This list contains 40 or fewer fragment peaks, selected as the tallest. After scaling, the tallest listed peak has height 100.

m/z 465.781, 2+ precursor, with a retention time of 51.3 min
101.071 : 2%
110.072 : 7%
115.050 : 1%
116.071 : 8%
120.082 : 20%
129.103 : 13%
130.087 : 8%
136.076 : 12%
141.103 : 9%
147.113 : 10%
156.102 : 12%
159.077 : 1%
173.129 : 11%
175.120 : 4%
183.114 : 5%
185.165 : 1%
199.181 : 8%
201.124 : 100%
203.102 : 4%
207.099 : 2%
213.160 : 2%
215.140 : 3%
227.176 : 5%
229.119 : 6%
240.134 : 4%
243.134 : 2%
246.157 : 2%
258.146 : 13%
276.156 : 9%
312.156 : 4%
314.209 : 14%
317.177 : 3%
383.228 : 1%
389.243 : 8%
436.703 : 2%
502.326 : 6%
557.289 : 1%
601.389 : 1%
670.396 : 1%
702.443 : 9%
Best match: DITVLIEK
Conf.: 0.99
PTMs: none
Elemental formula: C42H75N9O14
Bond coverage: 6 of 7
Measured neutral mass: 929.547 Da
Residues whose order the peaks leave open: D1-I2
Fragment matches: [(129.103, "y_1-H2O"), (130.087, "y_1-NH3"), (147.113, "y_1"), (185.165, "VL-CO internal"), (199.181, "LI-CO internal"), (201.124, "a_2"), (213.160, "VL internal"), (215.140, "IT internal"), (227.176, "LI internal"), (229.119, "b_2"), (243.134, "IE internal"), (258.146, "y_2-H2O"), (276.156, "y_2"), (312.156, "b_3-H2O"), (314.209, "ITV internal"), (389.243, "y_3"), (502.326, "y_4"), (601.389, "y_5"), (702.443, "y_6")]

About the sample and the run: Sample conditions: material: cell pellet. Protease: trypsin. Acquired on Q Exactive.